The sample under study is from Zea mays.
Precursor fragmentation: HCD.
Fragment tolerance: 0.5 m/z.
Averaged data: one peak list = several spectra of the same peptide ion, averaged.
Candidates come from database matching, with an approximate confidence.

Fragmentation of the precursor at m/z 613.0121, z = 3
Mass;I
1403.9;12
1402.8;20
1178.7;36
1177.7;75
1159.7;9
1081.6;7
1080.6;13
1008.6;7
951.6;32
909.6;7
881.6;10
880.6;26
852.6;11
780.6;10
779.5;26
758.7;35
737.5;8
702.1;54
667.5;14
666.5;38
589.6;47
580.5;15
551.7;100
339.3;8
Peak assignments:
666.5: y6+
779.5: y7+
880.6: y8+
951.6: y9+
1080.6: y10+
1177.7: y11+
589.6: y11++
1402.8: y13+
702.1: y13++
758.7: y14++
551.7: y15+++
1159.7: y11-H2O+
580.5: y11-H2O++
667.5: y6+ iso1
780.6: y7+ iso1
881.6: y8+ iso1
1081.6: y10+ iso1
1178.7: y11+ iso1
1403.9: y13+ iso1
Best candidate: IAHIPKPEATLDGVTFK, probability 0.99
Calculated monoisotopic mass: 1836.0145 Da | Intensity explained: 93% | Cleavages seen: 9 of 16